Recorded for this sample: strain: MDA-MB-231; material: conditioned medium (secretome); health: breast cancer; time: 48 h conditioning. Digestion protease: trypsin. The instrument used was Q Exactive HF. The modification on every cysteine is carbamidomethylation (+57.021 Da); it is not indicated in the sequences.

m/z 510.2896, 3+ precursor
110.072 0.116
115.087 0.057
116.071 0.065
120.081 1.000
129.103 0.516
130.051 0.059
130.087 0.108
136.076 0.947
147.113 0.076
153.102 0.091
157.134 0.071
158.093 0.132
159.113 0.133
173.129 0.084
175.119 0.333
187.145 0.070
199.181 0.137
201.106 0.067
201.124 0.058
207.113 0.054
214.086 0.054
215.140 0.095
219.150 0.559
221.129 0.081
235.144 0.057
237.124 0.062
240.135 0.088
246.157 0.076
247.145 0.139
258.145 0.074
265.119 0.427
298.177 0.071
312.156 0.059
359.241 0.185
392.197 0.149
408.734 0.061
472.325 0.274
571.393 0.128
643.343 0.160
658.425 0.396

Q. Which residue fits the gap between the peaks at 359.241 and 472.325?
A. The two peaks differ by 113.084; this matches leucine or isoleucine (L/I), residue mass 113.084.

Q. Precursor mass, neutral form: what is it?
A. 1527.847 Da; that is (m/z − 1.00728) times 3.

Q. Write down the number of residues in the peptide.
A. Length: 14 residues.

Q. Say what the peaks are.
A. 175.119 (y1), 246.157 (y2), 359.241 (y3), 472.325 (y4), 571.393 (y5), 658.425 (y6), 643.343 (b6), 158.093 (y1-NH3)

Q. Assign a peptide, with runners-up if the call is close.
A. TKNALDPMSVLLAR
Estimated probability: 99%

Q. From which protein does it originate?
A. Lysosomal Pro-X carboxypeptidase (PRCP, P42785), residues 461 to 474.

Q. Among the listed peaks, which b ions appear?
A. b6.

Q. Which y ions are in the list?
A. y1, y2, y3, y4, y5 and y6.

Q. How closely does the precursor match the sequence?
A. +1.7 ppm, based on a calculated m/z of 510.2887.